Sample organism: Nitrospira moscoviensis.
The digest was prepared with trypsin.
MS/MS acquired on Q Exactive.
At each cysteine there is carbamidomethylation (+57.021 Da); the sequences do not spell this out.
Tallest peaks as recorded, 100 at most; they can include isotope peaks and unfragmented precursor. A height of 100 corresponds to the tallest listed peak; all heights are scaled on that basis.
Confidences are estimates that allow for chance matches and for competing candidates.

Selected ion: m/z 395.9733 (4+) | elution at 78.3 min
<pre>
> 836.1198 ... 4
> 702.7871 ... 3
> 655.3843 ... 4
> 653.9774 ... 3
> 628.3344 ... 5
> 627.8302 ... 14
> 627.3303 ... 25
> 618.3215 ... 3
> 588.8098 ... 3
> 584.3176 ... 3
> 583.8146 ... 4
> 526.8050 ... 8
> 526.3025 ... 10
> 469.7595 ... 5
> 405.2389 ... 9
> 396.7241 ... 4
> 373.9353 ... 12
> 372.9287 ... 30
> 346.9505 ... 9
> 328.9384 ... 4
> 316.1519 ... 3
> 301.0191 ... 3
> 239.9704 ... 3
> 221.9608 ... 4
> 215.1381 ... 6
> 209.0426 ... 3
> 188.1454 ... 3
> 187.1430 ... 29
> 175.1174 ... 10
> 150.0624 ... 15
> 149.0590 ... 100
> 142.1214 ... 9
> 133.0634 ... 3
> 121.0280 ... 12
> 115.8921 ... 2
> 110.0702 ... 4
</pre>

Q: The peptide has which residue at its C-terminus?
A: R = arginine.

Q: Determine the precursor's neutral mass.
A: It comes to 1579.864 Da, via (m/z − 1.00728) × 4.

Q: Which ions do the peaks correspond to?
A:
m/z 187.1430: a2
m/z 627.3303: y10^2
m/z 627.8302: y10^2+i
m/z 526.3025: y8^2
m/z 175.1174: y1
m/z 405.2389: y6^2
m/z 526.8050: y8^2+i
m/z 215.1381: b2
m/z 469.7595: y7^2
m/z 628.3344: y10^2+2i
m/z 583.8146: y9^2
m/z 110.0702: imm. H
m/z 655.3843: y5-NH3
m/z 584.3176: y9^2+i
m/z 188.1454: a2+i
m/z 618.3215: y10-H2O^2

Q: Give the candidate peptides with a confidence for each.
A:
1. ITLSDLEHEVLRR	99%

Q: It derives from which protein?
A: DUF547 domain-containing protein (NITMOv2_1014, A0A0K2G905), residues 146 to 158.

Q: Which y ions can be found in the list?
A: y1, y6, y7, y8, y9 and y10.

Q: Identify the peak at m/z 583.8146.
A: The peak at m/z 583.8146 is the ion y9^2, which here means the last 9 residues (DLEHEVLRR), charge 2+.

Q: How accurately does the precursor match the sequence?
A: Since the calculated m/z is 395.9743, the error works out to -2.6 ppm.